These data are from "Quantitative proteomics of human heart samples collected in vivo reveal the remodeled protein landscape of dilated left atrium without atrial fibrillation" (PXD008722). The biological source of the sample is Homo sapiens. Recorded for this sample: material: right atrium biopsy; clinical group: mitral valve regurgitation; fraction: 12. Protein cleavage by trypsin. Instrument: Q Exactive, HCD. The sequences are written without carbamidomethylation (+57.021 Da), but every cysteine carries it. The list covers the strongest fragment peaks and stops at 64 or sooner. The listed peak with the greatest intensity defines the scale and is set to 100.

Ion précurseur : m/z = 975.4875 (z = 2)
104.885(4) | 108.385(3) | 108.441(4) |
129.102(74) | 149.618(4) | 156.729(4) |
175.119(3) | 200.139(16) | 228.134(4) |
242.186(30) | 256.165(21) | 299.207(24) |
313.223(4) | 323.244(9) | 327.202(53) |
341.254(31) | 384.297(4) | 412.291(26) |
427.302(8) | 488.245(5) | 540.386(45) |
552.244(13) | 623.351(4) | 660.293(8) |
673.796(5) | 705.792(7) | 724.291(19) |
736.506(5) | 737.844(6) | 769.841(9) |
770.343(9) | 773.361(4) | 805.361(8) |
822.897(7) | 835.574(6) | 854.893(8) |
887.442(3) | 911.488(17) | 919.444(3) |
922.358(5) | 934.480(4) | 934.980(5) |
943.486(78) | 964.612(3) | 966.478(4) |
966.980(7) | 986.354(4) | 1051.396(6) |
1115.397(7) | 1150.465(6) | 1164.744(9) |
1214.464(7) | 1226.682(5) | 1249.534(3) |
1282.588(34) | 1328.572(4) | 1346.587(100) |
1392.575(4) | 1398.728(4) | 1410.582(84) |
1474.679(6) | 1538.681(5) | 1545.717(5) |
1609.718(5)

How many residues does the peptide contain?
Residue count: 17.

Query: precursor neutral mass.
1948.960 Da [(m/z − 1.00728) × 2].

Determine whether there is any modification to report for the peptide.
Yes, namely oxidation on M10 and oxidation on M15.

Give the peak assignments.
y1+ = 175.119, y4+ = 552.244, y6+ = 724.291, y8+ = 986.354, y9+ = 1115.397, y10+ = 1214.464, y12+ = 1410.582, y12++ = 705.792, y13+ = 1538.681, y13++ = 769.841, y14+ = 1609.718, y14++ = 805.361, y15++ = 854.893, b2+ = 242.186, b3+ = 341.254, b4+ = 412.291, b5+ = 540.386, b7+ = 736.506, b8+ = 835.574, b9+ = 964.612, b11+ = 1226.682, b13+ = 1398.728, y4-CH4SO+ = 488.245, y6-CH4SO+ = 660.293, y8-CH4SO+ = 922.358, y9-CH4SO+ = 1051.396, y10-CH4SO+ = 1150.465, y11-CH4SO+ = 1249.534, y12-CH4SO+ = 1346.587, y12-H2O+ = 1392.575, y12-CH4SO++ = 673.796, y13-CH4SO+ = 1474.679, y13-CH4SO++ = 737.844, y14-CH4SO+ = 1545.717, y14-CH4SO++ = 773.361, y15-CH4SO++ = 822.897, b3-H2O+ = 323.244, a4+ = 384.297, p-CH4SO++ = 943.486, p-H2O++ = 966.478, p-NH3++ = 966.980, internal KVA = 299.207, internal KVAK = 427.302, y13++ isotope = 770.343

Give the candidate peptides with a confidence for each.
IKVAKPVVEM(+15.99)DGDEM(+15.99)TR
Estimated probability: 99%

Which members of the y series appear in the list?
y1, y4, y6, y8, y9, y10, y12, y13, y14 and y15.

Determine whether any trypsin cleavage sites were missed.
n = 1; after K2.

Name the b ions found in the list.
b2, b3, b4, b5, b7, b8, b9, b11 and b13.